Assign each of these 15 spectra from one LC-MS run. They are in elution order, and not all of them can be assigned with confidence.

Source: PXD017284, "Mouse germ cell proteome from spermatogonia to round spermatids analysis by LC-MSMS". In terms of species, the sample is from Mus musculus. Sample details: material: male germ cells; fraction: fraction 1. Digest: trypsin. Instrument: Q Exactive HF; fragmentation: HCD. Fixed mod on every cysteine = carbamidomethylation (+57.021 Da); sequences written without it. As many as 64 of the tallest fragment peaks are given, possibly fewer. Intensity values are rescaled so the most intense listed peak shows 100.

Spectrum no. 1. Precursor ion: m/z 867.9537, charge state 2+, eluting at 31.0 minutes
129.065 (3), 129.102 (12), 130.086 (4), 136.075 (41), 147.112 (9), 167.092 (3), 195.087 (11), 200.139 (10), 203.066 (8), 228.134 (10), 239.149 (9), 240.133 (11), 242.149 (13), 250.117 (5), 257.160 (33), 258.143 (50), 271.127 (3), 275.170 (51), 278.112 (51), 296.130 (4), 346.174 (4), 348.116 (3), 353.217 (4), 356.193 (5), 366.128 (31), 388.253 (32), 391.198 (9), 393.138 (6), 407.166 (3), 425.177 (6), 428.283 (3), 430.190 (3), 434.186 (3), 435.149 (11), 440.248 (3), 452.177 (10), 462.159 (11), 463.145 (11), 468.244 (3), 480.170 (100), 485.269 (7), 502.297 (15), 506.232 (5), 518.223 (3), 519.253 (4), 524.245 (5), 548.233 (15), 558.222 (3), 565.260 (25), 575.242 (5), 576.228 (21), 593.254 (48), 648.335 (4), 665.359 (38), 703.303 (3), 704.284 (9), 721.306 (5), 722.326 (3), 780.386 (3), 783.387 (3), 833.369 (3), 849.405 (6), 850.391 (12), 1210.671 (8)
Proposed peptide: GHTEVPEVKEEAPLAK as its M+1 isotope - 40%
Neutral mass: 1733.893 Da (M+1 peak)
What each peak is: 129.10: y1-18, 130.09: y1-17, 147.11: y1, 167.09: a2, 195.09: b2, 200.14: y2-18, 296.13: b3, 407.17: b4-18, 425.18: b4, 428.28: y4, 506.23: b5-18, 524.25: b5, 849.41: b8, 1210.67: y11

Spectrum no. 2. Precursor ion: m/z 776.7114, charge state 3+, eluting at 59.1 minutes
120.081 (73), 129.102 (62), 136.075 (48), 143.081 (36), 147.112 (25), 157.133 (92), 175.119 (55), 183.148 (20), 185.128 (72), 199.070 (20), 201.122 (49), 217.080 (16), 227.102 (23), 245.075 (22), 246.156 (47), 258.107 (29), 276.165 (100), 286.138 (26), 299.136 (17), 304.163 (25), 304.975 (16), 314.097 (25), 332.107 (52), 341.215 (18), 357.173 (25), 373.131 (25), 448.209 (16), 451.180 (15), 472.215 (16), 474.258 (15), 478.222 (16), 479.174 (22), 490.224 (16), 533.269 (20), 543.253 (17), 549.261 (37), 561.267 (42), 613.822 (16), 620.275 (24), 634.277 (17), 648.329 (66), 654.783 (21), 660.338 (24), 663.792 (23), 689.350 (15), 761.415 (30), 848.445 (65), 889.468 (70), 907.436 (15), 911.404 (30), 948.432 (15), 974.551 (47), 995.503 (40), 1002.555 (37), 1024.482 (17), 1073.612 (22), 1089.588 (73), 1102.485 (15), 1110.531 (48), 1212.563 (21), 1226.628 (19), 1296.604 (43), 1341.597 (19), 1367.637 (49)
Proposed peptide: AAEDKEEESLHSIISNTEAVR - 90%
Calculated mass: 2327.1241 Da
Precursor error: -5.0 ppm
Matched intensity: 20%
Neutral mass: 2327.112 Da
Order not fixed by the main ion series: E3-K5, E6-L10, I14-S15, N16-T17, E18-V20
What each peak is: 143.08: b2, 175.12: y1, 474.26: y4, 613.82: y11^2, 620.28: b11^2, 654.78: b12-18^2, 663.79: b12^2, 689.35: y6, 889.47: y8, 907.44: y16^2, 1002.56: y9, 1089.59: y10, 1102.49: b10, 1226.63: y11

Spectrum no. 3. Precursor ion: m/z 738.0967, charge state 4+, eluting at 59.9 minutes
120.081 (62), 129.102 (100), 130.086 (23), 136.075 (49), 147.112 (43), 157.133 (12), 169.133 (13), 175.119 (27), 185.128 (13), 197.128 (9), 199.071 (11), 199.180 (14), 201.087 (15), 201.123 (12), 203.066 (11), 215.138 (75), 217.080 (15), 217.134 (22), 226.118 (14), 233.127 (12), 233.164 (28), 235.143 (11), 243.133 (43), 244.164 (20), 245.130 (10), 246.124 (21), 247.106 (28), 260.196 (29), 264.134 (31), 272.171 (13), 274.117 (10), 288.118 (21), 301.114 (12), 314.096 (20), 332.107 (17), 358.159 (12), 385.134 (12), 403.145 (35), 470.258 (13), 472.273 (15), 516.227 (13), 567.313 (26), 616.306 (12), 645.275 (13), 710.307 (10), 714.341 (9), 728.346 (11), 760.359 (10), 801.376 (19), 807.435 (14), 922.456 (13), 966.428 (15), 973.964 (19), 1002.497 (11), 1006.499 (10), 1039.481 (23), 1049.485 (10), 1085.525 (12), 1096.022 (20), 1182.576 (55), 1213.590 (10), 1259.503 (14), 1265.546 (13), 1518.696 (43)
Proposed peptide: LEDSEAILMGDGAKPGVSETFSSHDDIK as its M+1 isotope - 90%
Calculated mass: 2947.3757 Da
Matched intensity: 49%
Neutral mass: 2948.358 Da (M+1 peak)
Order not fixed by the main ion series: L1-E2, S4-A6, G10-K14, P15-V17, S18-E19, T20-F21, S23-D26
What each peak is: 120.08: imm(F), 129.10: y1-18, 130.09: y1-17, 147.11: y1, 215.14: a2, 243.13: b2, 260.20: y2, 288.12: int(SEA), 301.11: int(GDGA), 314.10: int(EDS-18), 332.11: int(EDS), 358.16: b3, 403.15: int(DSEA), 645.28: b6, 714.34: y6, 801.38: y7, 973.96: y19^2, 1002.50: b9, 1039.48: y20^2, 1049.49: y9, 1096.02: y21^2, 1265.55: y11, 1518.70: y14

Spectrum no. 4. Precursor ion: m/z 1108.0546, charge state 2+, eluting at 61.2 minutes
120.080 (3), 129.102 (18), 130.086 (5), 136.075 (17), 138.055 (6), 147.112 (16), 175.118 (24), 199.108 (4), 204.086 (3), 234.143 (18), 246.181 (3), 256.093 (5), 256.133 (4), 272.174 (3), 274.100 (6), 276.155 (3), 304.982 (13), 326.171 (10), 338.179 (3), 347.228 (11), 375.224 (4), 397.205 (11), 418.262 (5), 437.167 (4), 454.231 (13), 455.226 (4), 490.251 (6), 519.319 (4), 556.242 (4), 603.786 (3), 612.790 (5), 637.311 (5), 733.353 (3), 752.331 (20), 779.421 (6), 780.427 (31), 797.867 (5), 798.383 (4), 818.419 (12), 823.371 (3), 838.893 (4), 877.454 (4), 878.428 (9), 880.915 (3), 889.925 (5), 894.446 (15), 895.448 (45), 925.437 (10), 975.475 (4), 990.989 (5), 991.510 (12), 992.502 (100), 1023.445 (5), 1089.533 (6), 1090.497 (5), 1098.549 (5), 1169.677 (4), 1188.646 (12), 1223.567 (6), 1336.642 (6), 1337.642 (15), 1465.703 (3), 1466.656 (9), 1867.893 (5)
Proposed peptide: LRDHDDAAESLIEQTTALSK as its M+2 isotope - 99%
Calculated mass: 2212.0972 Da
Matched intensity: 28%
Neutral mass: 2214.095 Da (M+2 peak)
Order not fixed by the main ion series: L1-D5, A8-E9, S10-L11, Q14-T15
What each peak is: 129.10: y1-18, 130.09: y1-17, 147.11: y1, 234.14: y2, 347.23: y3, 418.26: y4, 519.32: y5, 637.31: b5, 733.35: b13^2, 752.33: b6, 823.37: b7, 838.89: b15-18^2, 877.45: y8, 889.93: b16-17^2, 925.44: b17-17^2, 1023.45: b9, 1098.55: parent-17^2, 1223.57: b11, 1336.64: b12, 1337.64: b12 M+1, 1465.70: b13

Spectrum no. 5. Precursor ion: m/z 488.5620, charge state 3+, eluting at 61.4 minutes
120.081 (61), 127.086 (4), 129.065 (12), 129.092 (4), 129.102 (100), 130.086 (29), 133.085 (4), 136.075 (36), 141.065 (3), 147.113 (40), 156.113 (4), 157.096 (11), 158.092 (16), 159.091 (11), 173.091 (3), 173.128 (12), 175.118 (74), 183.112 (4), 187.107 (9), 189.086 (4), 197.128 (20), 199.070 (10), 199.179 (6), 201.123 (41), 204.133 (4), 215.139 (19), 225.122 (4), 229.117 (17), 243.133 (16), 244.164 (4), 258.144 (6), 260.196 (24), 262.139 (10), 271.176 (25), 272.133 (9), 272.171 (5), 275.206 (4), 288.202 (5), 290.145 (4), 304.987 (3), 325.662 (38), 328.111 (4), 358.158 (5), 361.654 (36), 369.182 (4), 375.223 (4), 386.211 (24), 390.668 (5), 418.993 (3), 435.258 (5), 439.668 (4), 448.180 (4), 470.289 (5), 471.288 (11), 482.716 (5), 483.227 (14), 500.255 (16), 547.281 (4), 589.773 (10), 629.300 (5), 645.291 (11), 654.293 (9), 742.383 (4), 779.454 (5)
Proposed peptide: GVEGLIDIENPNR + a calcium ion in place of two protons (+37.947 Da) (site open) - 90%
Neutral mass: 1462.664 Da
What each peak is: 129.10: a2, 157.10: b2, 158.09: y1-17, 175.12: y1, 258.14: a3, 272.13: y2-17, 369.18: y3-17, 386.21: y3, 439.67: y7-17^2, 448.18: y7^2, 483.23: y4-17, 500.26: y4, 589.77: y10^2, 629.30: y5, 645.29: y11-18^2, 654.29: y11^2, 742.38: y6

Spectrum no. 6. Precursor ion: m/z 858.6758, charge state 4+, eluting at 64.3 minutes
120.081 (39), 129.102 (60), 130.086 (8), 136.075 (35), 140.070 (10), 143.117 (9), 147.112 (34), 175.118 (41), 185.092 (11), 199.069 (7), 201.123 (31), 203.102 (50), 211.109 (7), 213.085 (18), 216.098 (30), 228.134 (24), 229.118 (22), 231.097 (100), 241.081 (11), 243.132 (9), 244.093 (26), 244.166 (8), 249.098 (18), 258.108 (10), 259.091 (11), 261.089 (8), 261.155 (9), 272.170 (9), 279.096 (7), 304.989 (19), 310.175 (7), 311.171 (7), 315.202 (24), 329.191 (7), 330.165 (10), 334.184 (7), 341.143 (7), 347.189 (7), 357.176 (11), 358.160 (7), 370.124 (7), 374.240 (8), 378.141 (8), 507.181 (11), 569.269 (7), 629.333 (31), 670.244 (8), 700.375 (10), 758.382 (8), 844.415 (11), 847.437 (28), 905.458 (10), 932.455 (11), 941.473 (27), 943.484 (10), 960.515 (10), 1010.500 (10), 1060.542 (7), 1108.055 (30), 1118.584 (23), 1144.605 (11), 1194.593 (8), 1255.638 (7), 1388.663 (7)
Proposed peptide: TEVQEEEVVATPVHPTDLEAHGTLFAPGQATR as its M+2 isotope - 90%
Calculated mass: 3428.6848 Da
Matched intensity: 56%
Neutral mass: 3430.674 Da (M+2 peak)
Order not fixed by the main ion series: T1-E2, Q4-E6, E7-T11, P12-H14, P15-A20, G22-T23, P27-T31
What each peak is: 120.08: imm(F), 175.12: y1, 201.12: int(EV-28), 203.10: a2, 213.09: b2-18, 228.13: int(VQ), 229.12: int(EV), 231.10: b2, 241.08: int(EE-18), 243.13: int(LE), 258.11: int(QE), 259.09: int(EE), 329.19: y3-18, 330.17: b3, 334.18: int(PVH), 357.18: int(EVQ), 358.16: int(EEV), 629.33: y6, 700.38: y7, 847.44: y8, 905.46: y26^3, 932.46: y18-18^2, 941.47: y18^2, 943.48: y9-17, 960.52: y9, 1108.06: y21^2, 1118.58: y11, 1255.64: y12

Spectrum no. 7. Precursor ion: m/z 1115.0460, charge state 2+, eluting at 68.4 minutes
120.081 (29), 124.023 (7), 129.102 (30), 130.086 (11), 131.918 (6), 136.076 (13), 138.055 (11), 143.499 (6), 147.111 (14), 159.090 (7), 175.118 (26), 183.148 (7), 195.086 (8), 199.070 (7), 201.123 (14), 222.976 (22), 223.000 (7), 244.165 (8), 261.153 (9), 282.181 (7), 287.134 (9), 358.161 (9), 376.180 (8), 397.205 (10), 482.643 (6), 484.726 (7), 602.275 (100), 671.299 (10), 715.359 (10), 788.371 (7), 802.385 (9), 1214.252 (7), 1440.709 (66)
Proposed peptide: VTGQSESVPLADELSLPEDGGK as its M+1 isotope - 90%
Calculated mass: 2227.0856 Da
Matched intensity: 64%
Neutral mass: 2228.077 Da (M+1 peak)
Order not fixed by the main ion series: V1-T2, G3-E6, S7-V8, P9-L14, L16-E18
What each peak is: 129.10: y1-18, 130.09: y1-17, 147.11: y1, 201.12: b2, 261.15: y3, 282.18: int(PLA), 287.13: int(TGQ), 358.16: int(DEL), 376.18: y4, 397.21: int(PLAD), 602.28: b6, 671.30: b7-18, 715.36: y7, 788.37: b8, 802.39: y8, 1440.71: y14

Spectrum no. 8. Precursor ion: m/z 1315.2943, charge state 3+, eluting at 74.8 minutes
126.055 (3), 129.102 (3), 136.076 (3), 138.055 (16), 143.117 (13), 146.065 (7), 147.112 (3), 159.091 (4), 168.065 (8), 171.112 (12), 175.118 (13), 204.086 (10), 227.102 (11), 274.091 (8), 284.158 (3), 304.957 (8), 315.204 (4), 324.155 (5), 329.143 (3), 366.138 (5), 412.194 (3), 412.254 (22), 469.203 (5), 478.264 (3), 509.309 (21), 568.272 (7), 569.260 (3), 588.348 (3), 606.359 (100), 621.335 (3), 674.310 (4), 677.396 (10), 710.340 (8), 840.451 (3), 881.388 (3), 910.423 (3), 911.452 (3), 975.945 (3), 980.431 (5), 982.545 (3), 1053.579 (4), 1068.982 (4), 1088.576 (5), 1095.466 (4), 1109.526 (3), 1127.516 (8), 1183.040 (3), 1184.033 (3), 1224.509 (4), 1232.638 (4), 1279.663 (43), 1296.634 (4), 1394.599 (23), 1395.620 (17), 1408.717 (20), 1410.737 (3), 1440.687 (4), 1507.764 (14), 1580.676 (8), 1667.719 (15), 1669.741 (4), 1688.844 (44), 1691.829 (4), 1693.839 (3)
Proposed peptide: GLEPPEEEKNPYKEVYTDMWVEPEAAAYAPPPPAK as its M+1 isotope - 85%
Calculated mass: 3941.8710 Da
Matched intensity: 50%
Neutral mass: 3942.861 Da (M+1 peak)
Order not fixed by the main ion series: G1-L2, E3-E8, K9-M19, P23-E24, P33-A34
What each peak is: 129.10: y1-18, 136.08: imm(Y), 143.12: a2, 147.11: y1, 159.09: imm(W), 171.11: b2, 227.10: int(EP), 315.20: y3, 324.16: int(EPP), 412.25: y4, 509.31: y5, 606.36: y6, 677.40: y7, 840.45: y8, 881.39: b8, 982.55: y10, 1053.58: y11, 1279.66: y13, 1408.72: y14, 1507.76: y15, 1693.84: y16

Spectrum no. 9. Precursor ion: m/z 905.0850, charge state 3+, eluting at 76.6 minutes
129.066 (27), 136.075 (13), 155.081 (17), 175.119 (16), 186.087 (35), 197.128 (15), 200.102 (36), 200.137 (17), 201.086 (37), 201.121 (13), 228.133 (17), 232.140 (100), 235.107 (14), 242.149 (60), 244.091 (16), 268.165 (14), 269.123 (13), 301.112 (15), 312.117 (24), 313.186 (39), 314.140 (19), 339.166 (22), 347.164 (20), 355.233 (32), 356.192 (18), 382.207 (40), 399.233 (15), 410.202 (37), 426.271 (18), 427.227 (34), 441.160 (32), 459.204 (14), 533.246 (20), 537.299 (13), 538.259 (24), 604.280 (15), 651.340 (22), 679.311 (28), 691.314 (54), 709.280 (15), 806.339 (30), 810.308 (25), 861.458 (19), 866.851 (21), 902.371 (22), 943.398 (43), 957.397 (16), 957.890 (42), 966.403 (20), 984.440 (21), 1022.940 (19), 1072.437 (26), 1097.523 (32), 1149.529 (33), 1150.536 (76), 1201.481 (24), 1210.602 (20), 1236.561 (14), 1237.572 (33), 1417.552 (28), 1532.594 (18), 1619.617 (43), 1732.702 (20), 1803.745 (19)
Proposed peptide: GAANLQLIQALSDSEEEHDSAWDGR as its M+1 isotope - 99%
Calculated mass: 2711.2423 Da
Matched intensity: 65%
Neutral mass: 2712.233 Da (M+1 peak)
Order not fixed by the main ion series: G1-A2, N4-L5, Q6-L7, S14-E15
What each peak is: 129.07: b2, 175.12: y1, 186.09: int(AN), 200.10: b3, 200.14: int(NL-28), 201.12: int(LS), 228.13: int(NL), 232.14: y2, 242.15: int(LQ), 313.19: int(IQA), 347.16: y3, 355.23: int(LQL), 356.19: int(NLQ), 399.23: a5, 410.20: b5-17, 426.27: int(LIQA), 427.23: b5, 533.25: y4, 538.26: b6-17, 604.28: y5, 651.34: b7-17, 691.31: y6, 709.28: y12^2, 806.34: y7, 810.31: y14^2, 866.85: y15^2, 902.37: y16^2, 943.40: y8, 957.40: y17-18^2, 957.89: y17-17^2, 966.40: y17^2, 1022.94: y18^2, 1072.44: y9, 1201.48: y10, 1417.55: y12, 1532.59: y13, 1619.62: y14, 1732.70: y15, 1803.75: y16

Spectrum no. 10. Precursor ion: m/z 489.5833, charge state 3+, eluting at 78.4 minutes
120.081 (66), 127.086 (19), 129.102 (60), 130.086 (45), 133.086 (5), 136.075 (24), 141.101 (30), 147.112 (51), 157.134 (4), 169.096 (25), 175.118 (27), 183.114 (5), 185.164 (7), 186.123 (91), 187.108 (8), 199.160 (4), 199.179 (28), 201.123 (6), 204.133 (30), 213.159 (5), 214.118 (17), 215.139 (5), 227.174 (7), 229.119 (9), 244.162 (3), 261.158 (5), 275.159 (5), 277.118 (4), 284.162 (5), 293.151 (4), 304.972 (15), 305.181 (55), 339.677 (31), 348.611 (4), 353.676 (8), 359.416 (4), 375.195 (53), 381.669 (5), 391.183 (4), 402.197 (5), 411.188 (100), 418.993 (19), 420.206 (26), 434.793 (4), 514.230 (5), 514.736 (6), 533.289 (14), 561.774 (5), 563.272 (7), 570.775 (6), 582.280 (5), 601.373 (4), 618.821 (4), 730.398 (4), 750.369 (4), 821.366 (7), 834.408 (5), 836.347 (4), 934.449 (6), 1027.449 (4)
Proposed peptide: NVLIVEDIIDTGK + a calcium ion in place of two protons (+37.947 Da) (site open) - 90%
Neutral mass: 1465.728 Da
What each peak is: 129.10: y1-18, 130.09: y1-17, 147.11: y1, 186.12: a2, 187.11: y2-17, 204.13: y2, 214.12: b2, 305.18: y3, 402.20: y4-18, 420.21: y4, 514.23: y9^2, 514.74: y9^2 M+1, 533.29: y5, 561.77: y10-18^2, 570.78: y10^2, 821.37: b7, 934.45: b8, 1027.45: y9

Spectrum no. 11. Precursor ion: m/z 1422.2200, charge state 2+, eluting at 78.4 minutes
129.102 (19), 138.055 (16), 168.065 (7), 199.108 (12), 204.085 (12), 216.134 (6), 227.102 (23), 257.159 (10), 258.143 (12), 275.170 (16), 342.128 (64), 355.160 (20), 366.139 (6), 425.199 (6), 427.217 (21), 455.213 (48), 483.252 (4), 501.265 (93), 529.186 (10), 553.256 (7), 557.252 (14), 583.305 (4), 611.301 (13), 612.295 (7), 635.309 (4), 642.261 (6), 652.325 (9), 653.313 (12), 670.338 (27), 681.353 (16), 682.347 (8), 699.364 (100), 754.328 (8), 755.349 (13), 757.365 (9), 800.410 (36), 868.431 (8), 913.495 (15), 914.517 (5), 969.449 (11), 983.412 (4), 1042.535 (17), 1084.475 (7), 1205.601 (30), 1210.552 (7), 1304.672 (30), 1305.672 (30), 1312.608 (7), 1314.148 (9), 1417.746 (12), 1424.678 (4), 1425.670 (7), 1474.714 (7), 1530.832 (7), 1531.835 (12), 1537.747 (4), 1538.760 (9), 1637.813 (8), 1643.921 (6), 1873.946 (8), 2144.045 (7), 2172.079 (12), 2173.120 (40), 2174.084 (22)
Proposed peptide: SKPEDLPSDN(+0.98)DILIVYELTPTPEQK as its M+1 isotope - 90%
Calculated mass: 2841.4172 Da
Matched intensity: 74%
Neutral mass: 2842.425 Da (M+1 peak)
Order not fixed by the main ion series: S1-K2, P3-D5, P7-D9, P20-T21, P22-E23, Q24-K25
What each peak is: 129.10: y1-18, 199.11: b2-17, 216.13: b2, 227.10: int(PE), 257.16: y2-18, 258.14: y2-17, 275.17: y2, 342.13: int(PED), 355.16: int(PEQ), 425.20: b4-17, 455.21: int(PEDL), 483.25: y4-18, 501.27: y4, 553.26: int(PTPEQ), 557.25: b5, 652.33: b6-18, 653.31: b6-17, 670.34: b6, 681.35: y6-18, 699.36: y6, 800.41: y7, 913.50: y8, 969.45: b9, 1042.54: y9, 1084.48: b10, 1205.60: y10, 1304.67: y11, 1305.67: y11 M+1, 1314.15: y23^2, 1417.75: y12, 1425.67: b13, 1530.83: y13, 1531.84: y13 M+1, 1538.76: b14, 1637.81: b15, 1643.92: y14, 2144.05: b19

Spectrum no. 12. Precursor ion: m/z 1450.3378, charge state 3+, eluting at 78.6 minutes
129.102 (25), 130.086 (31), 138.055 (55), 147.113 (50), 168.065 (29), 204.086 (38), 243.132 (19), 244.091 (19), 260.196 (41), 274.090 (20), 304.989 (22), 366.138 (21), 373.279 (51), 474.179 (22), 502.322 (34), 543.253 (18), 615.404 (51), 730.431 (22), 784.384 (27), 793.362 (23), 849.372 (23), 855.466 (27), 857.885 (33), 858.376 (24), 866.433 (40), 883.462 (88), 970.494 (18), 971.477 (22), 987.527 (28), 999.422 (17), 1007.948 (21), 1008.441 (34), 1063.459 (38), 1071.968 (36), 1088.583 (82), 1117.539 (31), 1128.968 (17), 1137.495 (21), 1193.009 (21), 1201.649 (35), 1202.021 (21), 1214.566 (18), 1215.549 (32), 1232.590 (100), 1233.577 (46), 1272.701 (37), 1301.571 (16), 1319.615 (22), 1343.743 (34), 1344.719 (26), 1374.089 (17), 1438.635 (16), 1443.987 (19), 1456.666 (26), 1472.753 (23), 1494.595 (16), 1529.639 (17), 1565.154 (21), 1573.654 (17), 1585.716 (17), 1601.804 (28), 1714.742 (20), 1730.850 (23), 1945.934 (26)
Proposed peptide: QREEQLVSFDSHEEWNQMQSQEEEAAITEQDLELIK as its M+2 isotope - 95%
Calculated mass: 4345.9921 Da
Matched intensity: 78%
Neutral mass: 4347.992 Da (M+2 peak)
Order not fixed by the main ion series: Q1-E4, Q5-L6, W15-N16, S20-Q21, E29-Q30
What each peak is: 129.10: y1-18, 130.09: y1-17, 147.11: y1, 243.13: int(LE), 244.09: int(QD), 260.20: y2, 373.28: y3, 474.18: int(SQEE), 502.32: y4, 543.25: b4, 615.40: y5, 730.43: y6, 784.38: b6, 793.36: b13^2, 849.37: b14-17^2, 855.47: a7, 857.89: b14^2, 866.43: b7-17, 883.46: b7, 970.49: b8, 987.53: y8, 999.42: b16-17^2, 1007.95: b16^2, 1063.46: b17-17^2, 1071.97: b17^2, 1088.58: y9, 1117.54: b9, 1128.97: b18-17^2, 1137.50: b18^2, 1193.01: b19-17^2, 1201.65: y10, 1214.57: b10-18, 1215.55: b10-17, 1232.59: b10, 1272.70: y11, 1319.62: b11, 1343.74: y12, 1443.99: parent-17^3, 1456.67: b12, 1472.75: y13, 1529.64: b25-17^2, 1565.15: b26-17^2, 1573.65: b26^2, 1585.72: b13, 1601.80: y14, 1714.74: b14, 1730.85: y15, 1945.93: y17

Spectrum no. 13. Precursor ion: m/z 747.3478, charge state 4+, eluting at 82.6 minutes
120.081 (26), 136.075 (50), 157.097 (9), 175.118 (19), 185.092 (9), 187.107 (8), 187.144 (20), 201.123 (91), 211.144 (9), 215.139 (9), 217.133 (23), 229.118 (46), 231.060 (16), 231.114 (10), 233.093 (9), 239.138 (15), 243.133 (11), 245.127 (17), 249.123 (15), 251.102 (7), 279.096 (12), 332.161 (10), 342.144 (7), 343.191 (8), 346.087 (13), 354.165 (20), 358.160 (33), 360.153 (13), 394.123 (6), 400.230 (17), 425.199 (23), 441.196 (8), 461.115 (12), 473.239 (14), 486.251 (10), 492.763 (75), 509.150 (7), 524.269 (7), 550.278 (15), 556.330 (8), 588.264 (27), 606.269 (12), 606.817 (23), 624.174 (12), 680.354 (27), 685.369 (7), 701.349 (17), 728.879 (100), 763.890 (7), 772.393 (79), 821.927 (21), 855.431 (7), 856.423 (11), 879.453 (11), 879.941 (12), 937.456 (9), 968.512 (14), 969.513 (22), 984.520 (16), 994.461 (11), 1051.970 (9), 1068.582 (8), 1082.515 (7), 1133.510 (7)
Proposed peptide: DLEFTIYDDDDVSPFLDGLEERPQR as its M+2 isotope - 99%
Calculated mass: 2983.3723 Da
Matched intensity: 83%
Neutral mass: 2985.362 Da (M+2 peak)
Order not fixed by the main ion series: D1-L2, F4-T5, G18-E20, P23-Q24
What each peak is: 120.08: imm(F), 136.08: imm(Y), 157.10: int(SP-28), 175.12: y1, 185.09: int(SP), 187.11: int(VS), 187.14: int(TI-28), 201.12: a2, 215.14: int(TI), 217.13: int(PF-28), 229.12: b2, 231.06: int(DD), 231.11: int(FT-18), 243.13: int(LE), 245.13: int(PF), 249.12: int(FT), 251.10: int(YD-28), 279.10: int(YD), 332.16: int(SPF), 343.19: y5^2, 346.09: int(DDD), 358.16: b3, 394.12: int(YDD), 400.23: y3, 461.12: int(DDDD), 473.24: int(PFLD), 486.25: y12^3, 492.76: y8^2, 509.15: int(YDDD), 550.28: y9^2, 556.33: y4, 588.26: b5-18, 606.27: b5, 606.82: y10^2, 680.35: y11^2, 685.37: y5, 701.35: b6-18, 728.88: y12^2, 763.89: y13-17^2, 772.39: y13^2, 821.93: y14^2, 879.45: y15^2, 984.52: y8, 994.46: y17^2, 1051.97: y18^2, 1082.52: y9-17, 1133.51: y19^2

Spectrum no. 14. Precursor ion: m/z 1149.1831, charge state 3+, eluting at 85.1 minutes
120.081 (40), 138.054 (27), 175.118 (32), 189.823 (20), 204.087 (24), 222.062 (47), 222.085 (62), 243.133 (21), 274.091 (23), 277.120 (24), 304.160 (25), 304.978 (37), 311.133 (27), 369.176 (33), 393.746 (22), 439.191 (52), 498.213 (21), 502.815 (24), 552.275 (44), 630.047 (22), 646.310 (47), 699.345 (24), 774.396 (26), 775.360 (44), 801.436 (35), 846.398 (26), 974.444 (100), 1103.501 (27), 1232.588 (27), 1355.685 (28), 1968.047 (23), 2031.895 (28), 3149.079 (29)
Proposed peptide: LEDLSVDEFLASGFESGSESELEGAAEAAAEER as its M+1 isotope - 90%
Calculated mass: 3443.5376 Da
Matched intensity: 36%
Neutral mass: 3444.527 Da (M+1 peak)
Order not fixed by the main ion series: L1-E2, D3-A11, S12-L22, G24-A25, A28-E31
What each peak is: 120.08: imm(F), 175.12: y1, 243.13: b2, 304.16: y2, 646.31: y6, 775.36: y7, 846.40: y8, 974.44: y10, 1103.50: y11, 1232.59: b11

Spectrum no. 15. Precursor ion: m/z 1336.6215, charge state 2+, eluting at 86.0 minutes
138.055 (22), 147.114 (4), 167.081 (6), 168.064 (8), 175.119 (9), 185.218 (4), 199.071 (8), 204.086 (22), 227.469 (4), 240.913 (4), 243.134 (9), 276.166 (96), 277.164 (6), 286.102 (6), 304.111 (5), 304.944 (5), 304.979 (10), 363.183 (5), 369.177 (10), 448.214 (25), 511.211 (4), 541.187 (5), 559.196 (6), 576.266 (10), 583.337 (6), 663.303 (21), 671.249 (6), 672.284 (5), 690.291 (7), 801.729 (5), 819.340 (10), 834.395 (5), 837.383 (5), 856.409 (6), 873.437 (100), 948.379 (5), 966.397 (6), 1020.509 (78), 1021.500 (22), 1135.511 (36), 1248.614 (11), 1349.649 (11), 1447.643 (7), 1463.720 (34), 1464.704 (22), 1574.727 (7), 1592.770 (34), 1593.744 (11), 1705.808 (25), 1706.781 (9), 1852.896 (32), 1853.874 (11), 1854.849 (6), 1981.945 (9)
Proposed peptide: GSESSELEFLENTLDFPLSQGDTR as its M+1 isotope - 99%
Calculated mass: 2670.2297 Da
Matched intensity: 67%
Neutral mass: 2671.228 Da (M+1 peak)
Order not fixed by the main ion series: G1-L7, L14-D15, P17-L18, G21-D22
What each peak is: 175.12: y1, 243.13: int(EL), 276.17: y2, 286.10: int(SES-18), 304.11: int(SES), 448.21: y4, 559.20: b6-18, 576.27: y5, 663.30: y6, 672.28: b7-18, 690.29: b7, 819.34: b8, 856.41: y8-17, 873.44: y8, 948.38: b9-18, 966.40: b9, 1020.51: y9, 1248.61: y11, 1349.65: y12, 1463.72: y13, 1574.73: y14-18, 1592.77: y14, 1705.81: y15, 1852.90: y16, 1981.95: y17